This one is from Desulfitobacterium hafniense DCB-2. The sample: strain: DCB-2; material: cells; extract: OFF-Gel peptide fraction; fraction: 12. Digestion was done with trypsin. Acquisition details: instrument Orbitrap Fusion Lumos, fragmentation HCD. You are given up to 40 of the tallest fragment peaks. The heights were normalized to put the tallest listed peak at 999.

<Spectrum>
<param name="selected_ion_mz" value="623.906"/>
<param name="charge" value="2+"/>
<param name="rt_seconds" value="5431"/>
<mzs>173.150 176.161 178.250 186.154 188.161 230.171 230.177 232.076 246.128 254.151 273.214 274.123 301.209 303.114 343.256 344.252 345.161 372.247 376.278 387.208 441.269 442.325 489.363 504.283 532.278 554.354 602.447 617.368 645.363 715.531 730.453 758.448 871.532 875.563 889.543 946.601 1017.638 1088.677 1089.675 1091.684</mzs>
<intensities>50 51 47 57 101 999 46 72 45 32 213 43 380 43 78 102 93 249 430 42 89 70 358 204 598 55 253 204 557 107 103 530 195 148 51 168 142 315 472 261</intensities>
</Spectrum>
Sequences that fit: {"[TMT6plex]-AAC[Carbamidomethyl]LLLK[TMT6plex]": "confident, 99%"}
Modified residues: a TMT 6/10/11-plex tag on the N-terminus, carbamidomethylation on C3 and a TMT 6/10/11-plex tag on K7 | Formula: C51[13C]8H105N11[15N]2O13S | Monoisotopic mass: 1245.7885 Da | Species: Desulfitobacterium hafniense | Neutral mass: 1245.797 Da | Residues whose order the peaks leave open: none
Assigned peaks:
230.171 intact tag
232.076 internal AC[Carbamidomethyl]
246.128 internal C[Carbamidomethyl]L-CO
273.214 a1
274.123 internal C[Carbamidomethyl]L
301.209 b1
344.252 a2
345.161 internal AC[Carbamidomethyl]L
372.247 b2
376.278 y1
387.208 internal C[Carbamidomethyl]LL
489.363 y2
504.283 a3
532.278 b3
602.447 y3
617.368 a4
645.363 b4
715.531 y4
730.453 a5
758.448 b5
871.532 b6
875.563 y5
946.601 y6